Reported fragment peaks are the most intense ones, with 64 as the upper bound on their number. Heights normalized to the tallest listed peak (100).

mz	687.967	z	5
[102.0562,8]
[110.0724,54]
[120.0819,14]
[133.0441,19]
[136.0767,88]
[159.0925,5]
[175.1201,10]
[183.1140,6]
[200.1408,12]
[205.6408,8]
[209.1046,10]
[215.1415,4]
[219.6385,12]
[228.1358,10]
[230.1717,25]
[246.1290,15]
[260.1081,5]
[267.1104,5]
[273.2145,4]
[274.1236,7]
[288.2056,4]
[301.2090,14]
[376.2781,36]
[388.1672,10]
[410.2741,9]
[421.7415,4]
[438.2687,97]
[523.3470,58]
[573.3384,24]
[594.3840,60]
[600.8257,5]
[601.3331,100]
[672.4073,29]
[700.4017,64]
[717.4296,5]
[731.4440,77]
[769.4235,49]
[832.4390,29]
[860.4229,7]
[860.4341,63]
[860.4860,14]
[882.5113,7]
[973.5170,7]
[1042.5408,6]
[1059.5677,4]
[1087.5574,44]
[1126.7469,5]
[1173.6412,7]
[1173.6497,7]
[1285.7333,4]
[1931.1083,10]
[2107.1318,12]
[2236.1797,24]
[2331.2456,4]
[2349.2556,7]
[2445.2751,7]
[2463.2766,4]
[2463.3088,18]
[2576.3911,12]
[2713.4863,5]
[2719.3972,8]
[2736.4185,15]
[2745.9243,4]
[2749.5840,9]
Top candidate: no confident match

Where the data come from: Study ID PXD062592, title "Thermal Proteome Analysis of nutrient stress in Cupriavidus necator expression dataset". The sample was obtained from Cupriavidus necator H16. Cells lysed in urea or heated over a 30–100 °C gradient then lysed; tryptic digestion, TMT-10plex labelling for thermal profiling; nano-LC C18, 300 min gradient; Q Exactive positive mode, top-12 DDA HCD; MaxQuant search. Recorded for this sample: strain: H16; material: cells. The proteins underwent trypsin digestion. Measured on Q Exactive. Where isotope peaks gave a fragment's charge, it was converted to its singly charged m/z.